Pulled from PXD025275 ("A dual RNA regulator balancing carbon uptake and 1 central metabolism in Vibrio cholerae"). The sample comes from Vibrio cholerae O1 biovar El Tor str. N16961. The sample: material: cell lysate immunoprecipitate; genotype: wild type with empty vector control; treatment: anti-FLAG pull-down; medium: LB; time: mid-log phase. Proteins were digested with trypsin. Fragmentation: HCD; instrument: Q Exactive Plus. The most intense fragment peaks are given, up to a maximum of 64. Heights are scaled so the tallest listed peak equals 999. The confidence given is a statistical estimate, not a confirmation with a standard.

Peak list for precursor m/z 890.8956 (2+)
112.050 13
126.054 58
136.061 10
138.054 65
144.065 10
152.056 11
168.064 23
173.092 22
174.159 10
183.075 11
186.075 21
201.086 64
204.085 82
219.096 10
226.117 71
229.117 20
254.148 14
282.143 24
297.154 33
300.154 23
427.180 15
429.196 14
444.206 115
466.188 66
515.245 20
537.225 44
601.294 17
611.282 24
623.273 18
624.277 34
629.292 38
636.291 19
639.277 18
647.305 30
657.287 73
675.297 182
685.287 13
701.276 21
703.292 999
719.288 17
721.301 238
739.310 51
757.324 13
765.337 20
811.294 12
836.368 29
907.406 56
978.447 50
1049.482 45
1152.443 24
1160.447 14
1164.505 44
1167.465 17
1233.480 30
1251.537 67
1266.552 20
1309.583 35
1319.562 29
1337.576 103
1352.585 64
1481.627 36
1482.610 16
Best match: EAVETSDAAAAEVAPQAE with a sodium ion in place of a proton (+21.982 Da); the site is not settled
Confidence in the match: strong, 90%
From protein: Polyribonucleotide nucleotidyltransferase (pnp, Q9KU76); Residues: 692-709
Peak identities:
219.096	y2
444.206	y4
515.245	y5
765.337	y7
836.368	y8
907.406	y9
978.447	y10
1049.482	y11
1164.505	y12
1251.537	y13
1352.585	y14
1481.627	y15
201.086	b2
300.154	b3
429.196	b4
1167.465	b12
1337.576	b14
427.180	y4-NH3
183.075	b2-H2O
282.143	b3-H2O
1319.562	b14-H2O
173.092	a2
1309.583	a14
297.154	internal APQ